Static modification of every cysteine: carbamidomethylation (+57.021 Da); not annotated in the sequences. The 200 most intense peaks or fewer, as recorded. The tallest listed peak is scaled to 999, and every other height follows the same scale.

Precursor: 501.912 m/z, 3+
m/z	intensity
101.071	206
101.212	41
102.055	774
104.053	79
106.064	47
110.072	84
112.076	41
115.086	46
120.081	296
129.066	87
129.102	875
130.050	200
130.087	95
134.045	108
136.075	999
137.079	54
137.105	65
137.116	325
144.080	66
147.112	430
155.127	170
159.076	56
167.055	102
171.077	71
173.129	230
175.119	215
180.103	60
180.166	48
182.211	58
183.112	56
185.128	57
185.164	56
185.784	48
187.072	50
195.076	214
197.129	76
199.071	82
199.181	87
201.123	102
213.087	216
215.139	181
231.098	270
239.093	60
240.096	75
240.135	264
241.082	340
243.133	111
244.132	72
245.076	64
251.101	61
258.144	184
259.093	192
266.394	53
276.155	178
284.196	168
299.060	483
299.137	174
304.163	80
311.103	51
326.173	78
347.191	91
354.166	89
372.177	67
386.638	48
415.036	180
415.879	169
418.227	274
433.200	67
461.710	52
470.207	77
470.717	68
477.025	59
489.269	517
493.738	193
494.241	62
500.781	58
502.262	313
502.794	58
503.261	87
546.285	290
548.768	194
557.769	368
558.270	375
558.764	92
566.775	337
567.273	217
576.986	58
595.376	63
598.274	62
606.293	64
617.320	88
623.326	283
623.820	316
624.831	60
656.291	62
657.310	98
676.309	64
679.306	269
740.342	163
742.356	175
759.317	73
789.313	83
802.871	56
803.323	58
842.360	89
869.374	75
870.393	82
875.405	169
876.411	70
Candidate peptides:
1. EEIEKEEQAAAEK - almost certain, 99%
Chemical formula: C62H102N16O27
Calculated monoisotopic mass: 1502.7100 Da
Explained intensity: 43%
Observed mass: 1502.714 Da
Peak annotations: 101.07 -> imm(Q) | 102.06 -> a1 | 129.10 -> y1-18 | 130.09 -> y1-17 | 147.11 -> y1 | 231.10 -> a2 | 241.08 -> b2-18 | 258.14 -> y2-18 | 259.09 -> b2 | 276.16 -> y2 | 347.19 -> y3 | 354.17 -> b3-18 | 372.18 -> b3 | 415.88 -> y11^3+ | 418.23 -> y4 | 489.27 -> y5 | 493.74 -> y9-17^2+ | 494.24 -> y9-17^2+ isotope | 557.77 -> y10-18^2+ | 558.27 -> y10-17^2+ | 566.78 -> y10^2+ | 567.27 -> y10^2+ isotope | 617.32 -> y6 | 623.33 -> y11^2+ | 679.31 -> b12^2+ | 740.34 -> b6-18 | 869.37 -> b7-18 | 875.41 -> y8 | 876.41 -> y8 isotope

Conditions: Organism of origin: Homo sapiens. Recorded for this sample: material: prostate tissue (FFPE); method: Super-SILAC spike-in, Q Exactive; extract: whole cell protein extract, FASP, SAX fractionated. The experiment used HCD for fragmentation.